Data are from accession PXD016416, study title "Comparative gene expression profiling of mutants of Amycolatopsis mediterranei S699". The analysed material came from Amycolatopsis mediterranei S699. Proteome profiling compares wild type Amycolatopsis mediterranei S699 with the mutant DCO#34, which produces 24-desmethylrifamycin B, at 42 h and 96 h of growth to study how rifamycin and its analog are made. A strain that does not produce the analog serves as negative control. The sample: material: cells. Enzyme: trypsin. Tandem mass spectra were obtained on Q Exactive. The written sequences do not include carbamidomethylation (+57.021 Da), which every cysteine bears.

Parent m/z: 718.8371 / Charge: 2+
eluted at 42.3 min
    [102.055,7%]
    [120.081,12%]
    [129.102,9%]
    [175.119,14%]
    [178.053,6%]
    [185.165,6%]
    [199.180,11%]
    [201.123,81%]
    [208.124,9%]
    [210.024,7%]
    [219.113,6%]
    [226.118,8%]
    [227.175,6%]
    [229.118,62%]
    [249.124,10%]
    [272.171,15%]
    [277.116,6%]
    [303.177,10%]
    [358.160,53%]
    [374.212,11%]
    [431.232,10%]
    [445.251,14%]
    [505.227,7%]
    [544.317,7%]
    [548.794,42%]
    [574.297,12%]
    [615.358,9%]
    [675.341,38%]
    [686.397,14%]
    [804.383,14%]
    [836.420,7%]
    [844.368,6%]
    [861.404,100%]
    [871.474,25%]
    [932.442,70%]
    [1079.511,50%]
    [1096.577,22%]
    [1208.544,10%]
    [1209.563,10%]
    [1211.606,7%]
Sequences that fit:
1. DLEFAGETEAAQR	0.99
PTMs: none; Formula: C60H93N17O24; Precursor mass error: +1.2 ppm; Intensity explained: 71%; Observed mass: 1435.660 Da; Residues whose order the peaks leave open: D1-L2
Peak assignments: 102.055 imm E, 120.081 imm F, 175.119 y1, 201.123 a2, 219.113 internal FA, 229.118 b2, 249.124 internal EF-CO, 277.116 internal EF, 303.177 y2, 358.160 b3, 374.212 y3, 445.251 y4, 505.227 b4, 574.297 y5, 675.341 y6, 804.383 y7, 861.404 y8, 932.442 y9, 1079.511 y10, 1208.544 y11